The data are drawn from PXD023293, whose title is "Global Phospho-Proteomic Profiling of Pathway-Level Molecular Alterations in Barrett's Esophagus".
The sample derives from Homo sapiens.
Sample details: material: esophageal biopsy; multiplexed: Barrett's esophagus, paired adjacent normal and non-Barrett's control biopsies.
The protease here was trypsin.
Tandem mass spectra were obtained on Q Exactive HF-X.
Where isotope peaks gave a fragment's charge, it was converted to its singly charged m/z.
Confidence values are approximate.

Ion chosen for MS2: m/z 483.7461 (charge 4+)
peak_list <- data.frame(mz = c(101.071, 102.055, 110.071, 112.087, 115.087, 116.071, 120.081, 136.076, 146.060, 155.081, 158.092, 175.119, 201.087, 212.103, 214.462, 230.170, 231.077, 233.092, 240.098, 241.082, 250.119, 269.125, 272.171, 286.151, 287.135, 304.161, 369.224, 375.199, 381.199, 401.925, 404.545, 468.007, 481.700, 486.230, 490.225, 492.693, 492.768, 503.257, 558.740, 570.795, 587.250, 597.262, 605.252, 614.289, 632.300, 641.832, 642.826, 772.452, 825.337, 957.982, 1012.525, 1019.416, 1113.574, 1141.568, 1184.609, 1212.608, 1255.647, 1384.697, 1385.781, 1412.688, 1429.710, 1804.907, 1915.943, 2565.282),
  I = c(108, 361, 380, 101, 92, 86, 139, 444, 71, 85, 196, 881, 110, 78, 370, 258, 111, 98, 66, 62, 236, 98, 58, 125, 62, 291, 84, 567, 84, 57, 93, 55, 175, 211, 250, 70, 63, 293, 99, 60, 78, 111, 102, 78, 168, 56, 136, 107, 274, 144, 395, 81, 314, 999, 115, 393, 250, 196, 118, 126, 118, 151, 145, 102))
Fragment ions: {"175.12": "y1 +R", "304.16": "y2 +E", "375.20": "y3 +A", "503.26": "y4 +Q", "632.30": "y5 +E", "1429.71": "b10", "158.09": "y1-NH3", "286.15": "y2-H2O", "287.14": "y2-NH3", "486.23": "y4-NH3", "614.29": "y5-H2O", "240.10": "b2-H2O", "241.08": "b2-NH3", "1012.53": "b6-NH3", "1141.57": "b7-NH3", "570.80": "b7-H2O²⁺", "1212.61": "b8-NH3", "641.83": "b9-H2O²⁺", "1412.69": "b10-NH3", "101.07": "a1", "201.09": "int(EA)", "772.45": "int(EREK[+229.1629])", "102.06": "E immonium", "112.09": "R-NH3 immonium", "230.17": "whole tag"}
Call: QEEREK[+229.1629]EAAEQAER (confidence 90%)
Modified residues: a TMT 6/10/11-plex tag on K6
Chemical formula: C75[13C]4H131N24[15N]O31
Calculated monoisotopic mass: 1930.9547 Da
Precursor error: +0.3 ppm
Explained intensity: 52%
Cleavages seen: 5 of 13
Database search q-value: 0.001
Measured neutral mass: 1930.955 Da
Stretches of unproven order: Q1-A9